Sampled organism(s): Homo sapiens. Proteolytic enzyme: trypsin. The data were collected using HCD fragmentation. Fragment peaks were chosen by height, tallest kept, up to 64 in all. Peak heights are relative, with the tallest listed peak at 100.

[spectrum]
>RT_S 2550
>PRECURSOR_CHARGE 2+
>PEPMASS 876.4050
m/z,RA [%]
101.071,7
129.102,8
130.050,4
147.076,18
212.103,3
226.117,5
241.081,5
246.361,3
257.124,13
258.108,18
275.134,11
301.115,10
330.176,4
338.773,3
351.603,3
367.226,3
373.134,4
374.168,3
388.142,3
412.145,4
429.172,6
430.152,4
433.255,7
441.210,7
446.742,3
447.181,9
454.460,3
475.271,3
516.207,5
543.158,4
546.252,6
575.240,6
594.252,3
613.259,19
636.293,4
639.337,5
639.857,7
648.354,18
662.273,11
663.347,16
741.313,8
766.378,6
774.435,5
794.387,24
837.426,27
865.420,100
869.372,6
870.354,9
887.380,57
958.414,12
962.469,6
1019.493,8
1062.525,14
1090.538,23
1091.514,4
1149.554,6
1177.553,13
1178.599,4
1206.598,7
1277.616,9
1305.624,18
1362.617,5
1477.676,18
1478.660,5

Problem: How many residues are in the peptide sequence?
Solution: It contains 16 residues.

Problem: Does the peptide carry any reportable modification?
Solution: No, nothing to report.

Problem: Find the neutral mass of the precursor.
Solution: Using (m/z − 1.00728) × 2, the mass is 1750.795 Da.

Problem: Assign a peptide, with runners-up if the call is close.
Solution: IYRTEMAPGASQGDQQ 99%

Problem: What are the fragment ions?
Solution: immonium Q = 101.07; y1-NH3 = 130.05; y1 = 147.08; APG internal = 226.12; y2-H2O = 257.12; y2-NH3 = 258.11; y2 = 275.13; QGD internal = 301.12; y3-NH3 = 373.13; SQGD internal = 388.14; y4-H2O = 429.17; y4-NH3 = 430.15; b3 = 433.26; PGASQ internal = 441.21; y4 = 447.18; y5 = 575.24; y6 = 662.27; b5 = 663.35; b6 = 794.39; a7 = 837.43; b7 = 865.42; y9-H2O = 869.37; y9-NH3 = 870.35; y9 = 887.38; y10 = 958.41; b8 = 962.47; b9 = 1019.49; b10 = 1090.54; b11 = 1177.55; b12 = 1305.62; b14 = 1477.68

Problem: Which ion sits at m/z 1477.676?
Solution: The annotation at m/z 1477.676 is b14, which stands for the first 14 residues (IYRTEMAPGASQGD), charge 1+.